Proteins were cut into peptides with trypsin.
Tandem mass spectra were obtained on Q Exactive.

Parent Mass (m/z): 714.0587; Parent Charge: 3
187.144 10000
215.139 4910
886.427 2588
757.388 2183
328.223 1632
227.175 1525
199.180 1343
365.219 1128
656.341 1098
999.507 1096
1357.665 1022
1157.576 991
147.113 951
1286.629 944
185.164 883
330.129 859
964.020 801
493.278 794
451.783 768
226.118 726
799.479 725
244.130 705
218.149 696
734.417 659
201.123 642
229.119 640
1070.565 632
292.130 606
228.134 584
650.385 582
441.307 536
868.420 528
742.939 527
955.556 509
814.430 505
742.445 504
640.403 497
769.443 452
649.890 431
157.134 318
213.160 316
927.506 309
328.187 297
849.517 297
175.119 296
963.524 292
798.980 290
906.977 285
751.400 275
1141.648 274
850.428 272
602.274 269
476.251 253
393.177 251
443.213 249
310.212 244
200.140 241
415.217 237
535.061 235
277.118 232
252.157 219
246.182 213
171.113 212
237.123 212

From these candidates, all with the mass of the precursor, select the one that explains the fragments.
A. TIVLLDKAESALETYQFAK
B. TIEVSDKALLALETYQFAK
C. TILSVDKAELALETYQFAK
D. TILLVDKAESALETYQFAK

D, peptide TILLVDKAESALETYQFAK. The b and y ion matches total 15 for A, 12 for B, 14 for C and 19 for D.

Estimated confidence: confident
Ions assigned: 147.11 y1, 185.16 int LV-CO, 187.14 a2, 199.18 int IL-CO, 200.14 y2-H2O, 201.12 y2-NH3, 213.16 int LV, 215.14 b2, 218.15 y2, 227.18 int IL, 244.13 int DK, 292.13 int YQ, 310.21 b3-H2O, 328.19 int LVD, 328.22 b3, 365.22 y3, 393.18 int TYQ, 415.22 int ALET, 441.31 b4, 476.25 y4-NH3, 493.28 y4, 656.34 y5, 757.39 y6, 850.43 y15 2+, 868.42 y7-H2O, 886.43 y7, 906.98 y16 2+, 963.52 y17 2+, 999.51 y8, 1070.57 y9, 1141.65 b11, 1157.58 y10, 1286.63 y11, 1357.67 y12